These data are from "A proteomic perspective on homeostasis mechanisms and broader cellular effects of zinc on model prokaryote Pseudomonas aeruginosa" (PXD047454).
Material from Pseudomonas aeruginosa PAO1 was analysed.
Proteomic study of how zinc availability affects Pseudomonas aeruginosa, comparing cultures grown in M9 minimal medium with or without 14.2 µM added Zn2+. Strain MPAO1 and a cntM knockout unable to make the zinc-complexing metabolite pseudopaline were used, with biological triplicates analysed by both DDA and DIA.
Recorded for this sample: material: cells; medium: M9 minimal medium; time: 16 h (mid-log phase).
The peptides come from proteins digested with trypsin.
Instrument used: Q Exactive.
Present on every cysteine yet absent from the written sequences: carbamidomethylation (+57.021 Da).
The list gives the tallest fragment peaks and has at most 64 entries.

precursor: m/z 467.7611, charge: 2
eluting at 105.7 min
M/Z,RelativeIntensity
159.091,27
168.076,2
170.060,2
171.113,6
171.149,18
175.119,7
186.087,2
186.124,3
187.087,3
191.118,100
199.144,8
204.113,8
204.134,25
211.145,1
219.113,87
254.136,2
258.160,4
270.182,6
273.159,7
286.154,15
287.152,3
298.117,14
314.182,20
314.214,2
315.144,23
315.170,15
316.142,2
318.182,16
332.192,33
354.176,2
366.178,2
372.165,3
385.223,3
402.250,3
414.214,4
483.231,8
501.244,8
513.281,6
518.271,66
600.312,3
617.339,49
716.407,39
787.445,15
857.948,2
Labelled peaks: y2 at 204.134, y3 at 332.192, y4 at 518.271, y5 at 617.339, y6 at 716.407, y7 at 787.445, b2 at 219.113, b3 at 318.182, y2-H2O at 186.124, y3-H2O at 314.182, y3-NH3 at 315.170, y4-NH3 at 501.244, y5-NH3 at 600.312, a2 at 191.118, internal AV at 171.113, internal VV-CO at 171.149, internal QG at 186.087, internal VV at 199.144, internal VW-CO at 258.160, internal AVV at 270.182, internal VW at 286.154, internal WQ-CO at 287.152, internal WQ at 315.144, internal WQG at 372.165, internal VVW at 385.223, internal VWQ at 414.214, internal VVWQ at 513.281, imm(W) at 159.091
Likeliest peptide: FAVVWQGK (99%)
Theoretical neutral mass: 933.5072 Da; Error: +0.4 ppm; Explained intensity: 90%; Bond coverage: 6 of 7; Observed mass: 933.508 Da